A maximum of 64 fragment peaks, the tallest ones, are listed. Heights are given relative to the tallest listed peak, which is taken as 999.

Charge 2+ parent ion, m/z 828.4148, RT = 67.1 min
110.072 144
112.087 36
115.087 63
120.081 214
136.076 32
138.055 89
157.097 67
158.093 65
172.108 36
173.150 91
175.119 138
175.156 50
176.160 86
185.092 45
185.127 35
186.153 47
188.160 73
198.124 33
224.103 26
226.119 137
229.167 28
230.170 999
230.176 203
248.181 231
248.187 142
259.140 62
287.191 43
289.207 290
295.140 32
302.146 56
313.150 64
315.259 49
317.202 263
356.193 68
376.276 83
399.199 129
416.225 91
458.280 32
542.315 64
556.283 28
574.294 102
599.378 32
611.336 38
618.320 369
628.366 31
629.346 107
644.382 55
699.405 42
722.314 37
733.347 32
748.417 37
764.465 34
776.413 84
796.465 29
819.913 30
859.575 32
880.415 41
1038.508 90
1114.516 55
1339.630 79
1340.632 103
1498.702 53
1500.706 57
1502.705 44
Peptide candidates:
1. [TMT6plex]-SPQSFFDTTPSGR: high
Modified residues: a TMT 6/10/11-plex tag on the N-terminus
Chemical formula: C70[13C]4H111N18[15N]O24
Explained intensity: 58%
Observed mass: 1654.815 Da
Identified fragments: whole tag at 230.170 | y6 at 618.320 | a1 at 289.207 | b1 at 317.202 | imm(F) at 120.081 | y1 at 175.119 | y4-NH3 at 399.199 | b4 at 629.346 | y12 iso1 at 1340.632 | y4 at 416.225 | b7 at 1038.508 | b5 at 776.413 | y12 at 1339.630 | y1-NH3 at 158.093 | int. PQS at 313.150 | b3 at 542.315 | y3-NH3 at 302.146 | y10 at 1114.516 | y8 at 880.415 | b4-H2O at 611.336 | int. PQSFFD at 722.314 | a5 at 748.417 | imm(R-NH3) at 112.087 | y7 at 733.347 | int. PQS-H2O at 295.140

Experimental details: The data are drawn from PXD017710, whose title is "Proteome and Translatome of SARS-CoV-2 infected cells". Species of origin: Homo sapiens. Recorded for this sample: run type: fraction series; material: cells; fraction: 6. Digestion of the proteins employed trypsin. MS2 spectra: HCD, acquired on Q Exactive HF.